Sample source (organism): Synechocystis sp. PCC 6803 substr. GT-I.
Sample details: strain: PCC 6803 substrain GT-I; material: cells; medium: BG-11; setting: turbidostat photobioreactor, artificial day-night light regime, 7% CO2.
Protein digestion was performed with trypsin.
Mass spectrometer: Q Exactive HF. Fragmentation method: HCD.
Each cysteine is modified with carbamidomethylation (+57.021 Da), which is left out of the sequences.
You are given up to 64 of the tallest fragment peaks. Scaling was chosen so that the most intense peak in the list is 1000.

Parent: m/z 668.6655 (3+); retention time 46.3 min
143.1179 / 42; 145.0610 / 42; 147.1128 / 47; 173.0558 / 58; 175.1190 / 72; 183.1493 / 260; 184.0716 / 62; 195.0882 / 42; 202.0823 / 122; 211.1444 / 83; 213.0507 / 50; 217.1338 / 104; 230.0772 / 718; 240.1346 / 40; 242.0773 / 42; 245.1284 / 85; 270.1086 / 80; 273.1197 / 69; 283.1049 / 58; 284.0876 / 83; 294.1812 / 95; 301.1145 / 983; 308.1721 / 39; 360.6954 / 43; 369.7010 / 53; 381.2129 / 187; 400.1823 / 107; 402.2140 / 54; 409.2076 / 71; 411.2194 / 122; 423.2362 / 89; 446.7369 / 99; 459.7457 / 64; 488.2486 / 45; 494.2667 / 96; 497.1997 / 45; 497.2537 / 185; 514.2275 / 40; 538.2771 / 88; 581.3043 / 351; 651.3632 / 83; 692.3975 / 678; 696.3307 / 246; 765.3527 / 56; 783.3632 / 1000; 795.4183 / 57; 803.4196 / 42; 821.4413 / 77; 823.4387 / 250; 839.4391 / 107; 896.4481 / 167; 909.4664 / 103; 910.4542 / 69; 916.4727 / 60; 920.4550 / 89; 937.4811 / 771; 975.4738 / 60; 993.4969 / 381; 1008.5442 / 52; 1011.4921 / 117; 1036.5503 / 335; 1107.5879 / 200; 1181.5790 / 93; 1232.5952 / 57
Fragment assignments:
175.12 → y1
423.24 → y3
581.30 → y5
696.33 → y6
783.36 → y7
896.45 → y8
993.50 → y9
497.25 → y9(2+)
1181.58 → y11
916.47 → y17(2+)
173.06 → b2
270.11 → b3
1011.49 → b10
765.35 → y7-18
488.25 → y9-18(2+)
145.06 → a2
308.17 → internal GHL
538.28 → internal PFVGH
651.36 → internal PFVGHL
Top hit: GDPFVGHLSTPISDSAFTR (very high)
Modifications: none | Backbone bonds with an ion: 10 of 18 | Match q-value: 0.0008 | Source protein: Photosystem I reaction center subunit XI (psaL, P37277) | Organism: Synechocystis sp. | Measured neutral mass: 2002.975 Da | Order not shown by the fragments: G1-D2, F4-L8, S9-T10, S15-A16, F17-T18